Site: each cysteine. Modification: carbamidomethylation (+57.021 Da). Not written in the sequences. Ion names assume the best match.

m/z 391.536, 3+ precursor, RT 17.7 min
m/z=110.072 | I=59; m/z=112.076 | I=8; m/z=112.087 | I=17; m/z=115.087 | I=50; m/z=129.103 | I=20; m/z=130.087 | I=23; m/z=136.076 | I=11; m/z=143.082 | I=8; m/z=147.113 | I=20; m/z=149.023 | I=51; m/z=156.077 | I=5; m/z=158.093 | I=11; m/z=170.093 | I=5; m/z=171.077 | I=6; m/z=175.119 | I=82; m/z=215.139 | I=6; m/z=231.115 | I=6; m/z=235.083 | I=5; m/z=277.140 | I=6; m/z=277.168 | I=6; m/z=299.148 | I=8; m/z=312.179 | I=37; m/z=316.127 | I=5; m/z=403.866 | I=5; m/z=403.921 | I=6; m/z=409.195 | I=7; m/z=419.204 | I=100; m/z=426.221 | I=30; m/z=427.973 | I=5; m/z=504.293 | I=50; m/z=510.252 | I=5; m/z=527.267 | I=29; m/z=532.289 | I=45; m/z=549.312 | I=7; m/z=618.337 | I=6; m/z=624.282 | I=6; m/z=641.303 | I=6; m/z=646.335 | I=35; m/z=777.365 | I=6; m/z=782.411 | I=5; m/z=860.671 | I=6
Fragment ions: [(175.119, "y1"), (312.179, "y2"), (426.221, "y3"), (527.267, "y4"), (419.204, "b3"), (532.289, "b4"), (646.335, "b5"), (158.093, "y1-NH3"), (409.195, "y3-NH3"), (624.282, "y5-NH3"), (504.293, "a4"), (618.337, "a5"), (110.072, "immonium H"), (112.087, "immonium R-NH3"), (136.076, "immonium Y")]
Best hit: (+42.01)-RYGLNTNHR (0.80)
Measured neutral mass: 1171.586 Da

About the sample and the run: Digestion protease: trypsin. Tandem mass spectra were obtained on Q Exactive by means of HCD fragmentation.